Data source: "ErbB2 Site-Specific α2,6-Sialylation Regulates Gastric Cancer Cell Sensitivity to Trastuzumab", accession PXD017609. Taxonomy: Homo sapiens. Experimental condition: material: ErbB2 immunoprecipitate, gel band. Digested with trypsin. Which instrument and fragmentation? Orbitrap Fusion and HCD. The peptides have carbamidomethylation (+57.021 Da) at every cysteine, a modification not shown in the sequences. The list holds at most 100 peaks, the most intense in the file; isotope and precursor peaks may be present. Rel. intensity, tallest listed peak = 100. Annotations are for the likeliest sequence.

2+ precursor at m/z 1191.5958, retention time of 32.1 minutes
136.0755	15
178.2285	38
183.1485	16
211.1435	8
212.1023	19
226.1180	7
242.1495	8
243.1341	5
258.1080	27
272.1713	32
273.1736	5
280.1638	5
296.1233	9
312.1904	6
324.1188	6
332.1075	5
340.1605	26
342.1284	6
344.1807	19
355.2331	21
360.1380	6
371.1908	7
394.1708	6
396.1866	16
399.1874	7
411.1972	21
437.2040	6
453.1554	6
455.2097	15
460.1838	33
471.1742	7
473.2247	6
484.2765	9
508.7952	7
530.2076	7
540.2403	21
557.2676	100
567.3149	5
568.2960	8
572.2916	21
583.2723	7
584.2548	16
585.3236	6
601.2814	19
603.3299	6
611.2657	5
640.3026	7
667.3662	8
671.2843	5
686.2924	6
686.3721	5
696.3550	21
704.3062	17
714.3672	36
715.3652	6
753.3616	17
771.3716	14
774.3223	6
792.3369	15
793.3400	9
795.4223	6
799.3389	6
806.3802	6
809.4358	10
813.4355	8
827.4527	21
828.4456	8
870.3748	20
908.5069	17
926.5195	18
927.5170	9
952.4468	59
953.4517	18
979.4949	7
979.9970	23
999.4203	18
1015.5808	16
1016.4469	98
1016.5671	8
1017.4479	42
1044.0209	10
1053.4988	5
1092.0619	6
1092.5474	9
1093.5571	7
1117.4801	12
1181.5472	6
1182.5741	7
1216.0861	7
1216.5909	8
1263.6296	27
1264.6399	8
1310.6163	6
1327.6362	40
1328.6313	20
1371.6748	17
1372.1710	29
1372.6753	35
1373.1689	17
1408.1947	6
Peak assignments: y5 = 557.27, y6 = 704.31, y10 = 1016.45, y13 = 1327.64, b3 = 355.23, b4 = 484.28, b5 = 585.32, b6 = 714.37, b7 = 827.45, b8 = 926.52, y5-NH3 = 540.24, y6-CH4SO = 640.30, y10-CH4SO = 952.45, y10-NH3 = 999.42, y11-CH4SO = 1053.50, y13-CH4SO = 1263.63, y13-NH3 = 1310.62, b5-H2O = 567.31, b5-NH3 = 568.30, b6-H2O = 696.36, b7-H2O = 809.44, b8-H2O = 908.51, a6 = 686.37, internal-PLT = 312.19, internal-PNQ = 340.16, internal-ETE-H2O = 342.13, internal-TEL = 344.18, internal-ETE = 360.14, internal-LQE = 371.19, internal-PNQA = 411.20, internal-PSGAM[Oxidation] = 460.18, internal-ETEL = 473.22, b6 isotope = 715.37, b8 isotope = 927.52, y10-CH4SO isotope = 953.45, y10 isotope = 1017.45, y13-CH4SO isotope = 1264.64, y13 isotope = 1328.63
Plausible peptides: {"LLQETELVEPLTPSGAM[Oxidation]PNQAQ": "confident, 99%"}
Molecular formula: C102H168N26O37S; Error: -0.6 ppm; Bonds covered: 10 of 21; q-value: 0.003; Protein's organism: Homo sapiens; Neutral mass: 2381.177 Da